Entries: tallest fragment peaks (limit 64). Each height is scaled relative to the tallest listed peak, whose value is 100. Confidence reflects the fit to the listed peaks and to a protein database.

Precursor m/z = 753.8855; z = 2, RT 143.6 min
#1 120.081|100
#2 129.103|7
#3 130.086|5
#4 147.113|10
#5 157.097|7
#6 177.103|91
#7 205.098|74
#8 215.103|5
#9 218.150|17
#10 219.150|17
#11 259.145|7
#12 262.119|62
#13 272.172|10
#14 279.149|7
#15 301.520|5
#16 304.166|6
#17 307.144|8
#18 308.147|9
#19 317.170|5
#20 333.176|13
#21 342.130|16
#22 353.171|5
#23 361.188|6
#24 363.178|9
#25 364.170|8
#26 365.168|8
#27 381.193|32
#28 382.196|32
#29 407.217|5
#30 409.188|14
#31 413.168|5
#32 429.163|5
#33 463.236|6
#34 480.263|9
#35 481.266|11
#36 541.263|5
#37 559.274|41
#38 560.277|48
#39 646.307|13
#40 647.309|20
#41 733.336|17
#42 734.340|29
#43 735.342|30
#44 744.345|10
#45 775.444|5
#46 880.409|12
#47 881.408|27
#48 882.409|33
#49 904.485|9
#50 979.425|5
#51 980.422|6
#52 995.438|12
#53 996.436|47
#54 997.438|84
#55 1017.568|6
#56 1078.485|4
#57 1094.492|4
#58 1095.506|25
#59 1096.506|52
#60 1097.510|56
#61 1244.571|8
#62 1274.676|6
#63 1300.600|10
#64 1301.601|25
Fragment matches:
y(2) +PR	272.172
y(6)	775.444
y(7) +E	904.485
y(8) +L	1017.568
y(10) +EQ	1274.676
a(2)	205.098
Top hit: TMEQLENLYLPR
Estimated probability: 85%
Other contenders: something unlisted, probability 15%
PTMs: none | Calculated mass: 1505.7548 Da | Bonds covered: 5 of 11 | Observed mass: 1505.756 Da

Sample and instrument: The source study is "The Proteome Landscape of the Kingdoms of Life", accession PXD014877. Sample details: organism: Gallus gallus; fraction: high-pH fraction 7. Digested with trypsin. Acquisition details: instrument Q Exactive, fragmentation HCD.